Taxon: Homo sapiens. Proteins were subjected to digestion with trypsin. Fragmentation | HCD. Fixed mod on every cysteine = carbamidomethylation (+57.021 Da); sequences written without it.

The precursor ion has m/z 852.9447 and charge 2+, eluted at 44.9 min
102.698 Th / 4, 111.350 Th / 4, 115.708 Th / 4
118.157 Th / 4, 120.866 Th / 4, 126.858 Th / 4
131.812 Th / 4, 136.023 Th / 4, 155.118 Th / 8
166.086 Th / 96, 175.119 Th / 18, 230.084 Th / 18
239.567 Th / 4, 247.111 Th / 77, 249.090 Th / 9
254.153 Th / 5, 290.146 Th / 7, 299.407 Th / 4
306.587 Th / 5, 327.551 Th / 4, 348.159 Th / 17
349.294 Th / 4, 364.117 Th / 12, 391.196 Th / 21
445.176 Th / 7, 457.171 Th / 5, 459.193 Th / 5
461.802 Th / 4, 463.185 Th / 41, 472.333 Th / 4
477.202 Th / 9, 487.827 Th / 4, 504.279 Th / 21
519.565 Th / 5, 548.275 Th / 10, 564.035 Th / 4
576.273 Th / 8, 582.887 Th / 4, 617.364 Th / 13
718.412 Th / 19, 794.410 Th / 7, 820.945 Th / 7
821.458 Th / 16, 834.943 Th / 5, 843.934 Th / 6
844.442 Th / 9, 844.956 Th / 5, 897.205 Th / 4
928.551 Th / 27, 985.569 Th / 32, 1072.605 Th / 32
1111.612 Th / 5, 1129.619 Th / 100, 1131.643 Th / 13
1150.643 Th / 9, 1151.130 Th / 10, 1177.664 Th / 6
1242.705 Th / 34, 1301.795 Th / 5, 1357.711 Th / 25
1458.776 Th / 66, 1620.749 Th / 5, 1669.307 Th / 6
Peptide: VM(ox)TDLGSGPITLLTDR (prob. 99%)
Modified residues: oxidation on M2; Elemental formula: C72H125N19O26S; Monoisotopic mass: 1703.8764 Da; Precursor error: -0.9 ppm; Protein match: Laminin subunit alpha-1 (LAMA1, P25391); Taxon: Homo sapiens; Observed mass: 1703.875 Da; Residues whose order the peaks leave open: V1-M2, P9-I10
Assignments: y11 at 1129.619; b2 at 247.111; y14 at 1458.776; b4 at 463.185; y12 at 1242.705; y9 at 985.569; y10 at 1072.605; y8 at 928.551; y3 at 391.196; y4 at 504.279; y6 at 718.412; y1 at 175.119; b3 at 348.159; y5 at 617.364; int M(ox)TD at 364.117; a5 at 548.275; parent-17^2 at 844.442; int M(ox)T at 249.090; int M(ox)TDL at 477.202; b5 at 576.273; y15-18^2 at 794.410; parent-64^2 at 820.945; b4-18 at 445.176; y2 at 290.146; parent-18^2 at 843.934; y11-18 at 1111.612